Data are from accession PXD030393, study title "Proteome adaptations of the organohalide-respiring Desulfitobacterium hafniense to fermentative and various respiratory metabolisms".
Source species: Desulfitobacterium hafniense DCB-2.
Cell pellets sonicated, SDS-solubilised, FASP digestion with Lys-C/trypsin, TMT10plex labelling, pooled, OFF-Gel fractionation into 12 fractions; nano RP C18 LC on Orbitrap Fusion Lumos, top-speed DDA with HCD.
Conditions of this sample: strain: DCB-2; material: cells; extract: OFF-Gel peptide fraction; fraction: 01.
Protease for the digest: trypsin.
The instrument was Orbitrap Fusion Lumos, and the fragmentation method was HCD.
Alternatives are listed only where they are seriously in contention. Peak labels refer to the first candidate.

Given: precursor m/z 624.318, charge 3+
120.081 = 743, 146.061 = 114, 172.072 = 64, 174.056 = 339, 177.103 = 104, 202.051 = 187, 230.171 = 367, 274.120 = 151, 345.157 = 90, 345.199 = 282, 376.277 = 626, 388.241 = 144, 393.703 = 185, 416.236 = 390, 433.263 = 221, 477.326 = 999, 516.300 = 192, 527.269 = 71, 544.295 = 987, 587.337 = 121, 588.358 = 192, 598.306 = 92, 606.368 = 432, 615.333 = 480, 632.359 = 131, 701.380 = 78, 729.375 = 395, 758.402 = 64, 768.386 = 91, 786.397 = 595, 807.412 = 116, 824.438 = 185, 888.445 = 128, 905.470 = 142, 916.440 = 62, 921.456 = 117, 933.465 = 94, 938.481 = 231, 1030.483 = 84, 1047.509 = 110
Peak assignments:
  376.277 y1
  477.326 y2
  606.368 y3
  824.438 y4
  938.481 y5
  345.199 b1
  416.236 b2
  544.295 b3
  615.333 b4
  729.375 b5
  786.397 b6
  933.465 b7
  1047.509 b8
  588.358 y3-H2O
  807.412 y4-NH3
  921.456 y5-NH3
  527.269 b3-NH3
  598.306 b4-NH3
  768.386 b6-H2O
  916.440 b7-NH3
  1030.483 b8-NH3
  388.241 a2
  516.300 a3
  587.337 a4
  701.380 a5
  758.402 a6
  905.470 a7
  172.072 int NG
  120.081 Imm-F
  230.171 intact tag
Sequence: [TMT6plex]-DAQANGFNW[Dioxidation]ETK[TMT6plex]
Confidence: probable
Chemical formula: C76[13C]8H125N19[15N]2O27
Calculated mass: 1869.9263 Da
Share of listed intensity explained: 84%
Bond coverage: 11 of 11
Observed mass: 1869.932 Da
Residues whose order the peaks leave open: none